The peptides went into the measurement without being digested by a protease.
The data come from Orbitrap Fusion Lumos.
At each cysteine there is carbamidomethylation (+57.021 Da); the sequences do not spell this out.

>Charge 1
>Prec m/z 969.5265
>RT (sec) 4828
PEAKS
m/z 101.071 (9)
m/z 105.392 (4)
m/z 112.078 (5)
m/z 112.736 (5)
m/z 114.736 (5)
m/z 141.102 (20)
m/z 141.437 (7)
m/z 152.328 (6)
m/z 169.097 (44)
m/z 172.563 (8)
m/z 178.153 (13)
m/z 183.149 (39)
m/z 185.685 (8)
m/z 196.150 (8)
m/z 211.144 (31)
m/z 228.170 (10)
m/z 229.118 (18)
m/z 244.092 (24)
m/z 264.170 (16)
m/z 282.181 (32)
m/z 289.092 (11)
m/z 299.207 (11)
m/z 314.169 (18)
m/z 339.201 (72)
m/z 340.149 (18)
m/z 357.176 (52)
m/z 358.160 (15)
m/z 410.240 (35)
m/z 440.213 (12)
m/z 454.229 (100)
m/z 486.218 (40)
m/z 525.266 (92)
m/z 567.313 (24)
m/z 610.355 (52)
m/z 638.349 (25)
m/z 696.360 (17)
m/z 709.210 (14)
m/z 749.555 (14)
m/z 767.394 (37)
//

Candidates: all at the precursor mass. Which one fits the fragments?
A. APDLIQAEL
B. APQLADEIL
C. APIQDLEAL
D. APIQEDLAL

Pick C, APIQDLEAL. b and y ions with a match: 2 for A, 2 for B, 6 for C and 4 for D.

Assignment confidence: near certain, 99%
Labelled peaks:
169.10	b2
282.18	b3
410.24	b4
525.27	b5
638.35	b6
767.39	b7
314.17	y3-18
141.10	a2
610.36	a6
339.20	internal PIQ
340.15	internal DLE-18
357.18	internal IQD
358.16	internal DLE
454.23	internal PIQD
486.22	internal QDLE
567.31	internal PIQDL
696.36	internal PIQDLE
101.07	imm. Q